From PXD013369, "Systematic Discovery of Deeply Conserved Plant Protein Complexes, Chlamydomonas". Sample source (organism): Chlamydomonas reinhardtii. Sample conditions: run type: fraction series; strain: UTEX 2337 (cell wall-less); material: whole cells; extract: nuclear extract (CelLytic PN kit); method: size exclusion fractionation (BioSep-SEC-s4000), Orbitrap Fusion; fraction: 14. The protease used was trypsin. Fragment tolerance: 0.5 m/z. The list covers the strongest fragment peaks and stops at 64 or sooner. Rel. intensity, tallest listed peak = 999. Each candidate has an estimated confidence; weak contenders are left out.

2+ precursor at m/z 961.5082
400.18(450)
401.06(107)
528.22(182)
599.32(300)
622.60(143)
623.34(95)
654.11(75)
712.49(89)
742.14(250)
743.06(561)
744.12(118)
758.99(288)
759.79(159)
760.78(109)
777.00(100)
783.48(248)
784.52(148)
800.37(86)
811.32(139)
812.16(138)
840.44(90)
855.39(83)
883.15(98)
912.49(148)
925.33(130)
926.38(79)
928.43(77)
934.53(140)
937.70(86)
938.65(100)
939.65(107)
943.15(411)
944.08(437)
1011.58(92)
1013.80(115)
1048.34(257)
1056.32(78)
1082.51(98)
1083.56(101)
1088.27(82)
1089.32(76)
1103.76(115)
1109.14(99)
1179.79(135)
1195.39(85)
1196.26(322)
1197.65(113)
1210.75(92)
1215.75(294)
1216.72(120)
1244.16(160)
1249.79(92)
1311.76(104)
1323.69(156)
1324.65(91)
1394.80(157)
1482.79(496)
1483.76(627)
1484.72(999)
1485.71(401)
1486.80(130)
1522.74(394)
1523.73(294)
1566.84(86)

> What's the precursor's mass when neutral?
The neutral mass is 1921.002 Da, from (m/z − 1.00728) × 2.

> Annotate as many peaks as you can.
{"400.18": "y3", "401.06": "y3 M+1", "528.22": "y4", "599.32": "y5", "712.49": "y6 or b9", "783.48": "y7", "784.52": "y7 M+1", "840.44": "b10", "912.49": "y8", "1011.58": "y9", "1082.51": "y10", "1210.75": "y11", "1311.76": "y12", "1323.69": "b15", "1324.65": "b15 M+1", "1394.80": "b16", "1522.74": "b17", "1523.73": "b17 M+1"}

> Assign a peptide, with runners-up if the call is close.
SAAAPAAATQAVEAIAQPQR, 0.99

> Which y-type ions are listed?
y3, y4, y5, y7, y8, y9, y10, y11 and y12.

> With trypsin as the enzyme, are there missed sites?
None.

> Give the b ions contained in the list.
b10, b15, b16 and b17.

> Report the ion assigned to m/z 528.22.
m/z 528.22, ion y4, the last 4 residues (QPQR), charge 1+.